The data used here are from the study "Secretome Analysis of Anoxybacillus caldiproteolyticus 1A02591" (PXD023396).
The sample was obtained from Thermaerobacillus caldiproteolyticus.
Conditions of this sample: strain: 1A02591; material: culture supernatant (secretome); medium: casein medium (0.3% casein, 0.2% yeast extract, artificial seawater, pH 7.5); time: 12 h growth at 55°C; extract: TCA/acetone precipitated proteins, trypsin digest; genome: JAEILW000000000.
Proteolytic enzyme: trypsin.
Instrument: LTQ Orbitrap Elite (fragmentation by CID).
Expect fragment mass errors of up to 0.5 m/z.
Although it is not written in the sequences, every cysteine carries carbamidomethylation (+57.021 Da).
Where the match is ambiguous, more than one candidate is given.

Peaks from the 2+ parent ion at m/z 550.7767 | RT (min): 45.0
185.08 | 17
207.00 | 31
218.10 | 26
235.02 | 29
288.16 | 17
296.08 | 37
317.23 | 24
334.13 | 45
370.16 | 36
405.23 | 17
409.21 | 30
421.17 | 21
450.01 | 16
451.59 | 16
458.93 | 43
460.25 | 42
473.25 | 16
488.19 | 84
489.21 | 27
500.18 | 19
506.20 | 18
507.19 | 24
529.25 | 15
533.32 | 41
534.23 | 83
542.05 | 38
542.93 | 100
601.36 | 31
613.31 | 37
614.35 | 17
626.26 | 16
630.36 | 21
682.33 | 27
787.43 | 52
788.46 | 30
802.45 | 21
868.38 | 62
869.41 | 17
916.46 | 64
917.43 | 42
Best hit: ALEGELPEDK
ID confidence: 0.75
Alternative assignments: none of these, 0.25
Marked peaks: b2 (185.08), y8²⁺ (458.93), y4 (488.19), y4+i (489.21), b5 (500.18), parent-H2O²⁺ (542.05), y5 (601.36), b6 (613.31), b6+i (614.35), y7 (787.43), y7+i (788.46), y8 (916.46), y8+i (917.43)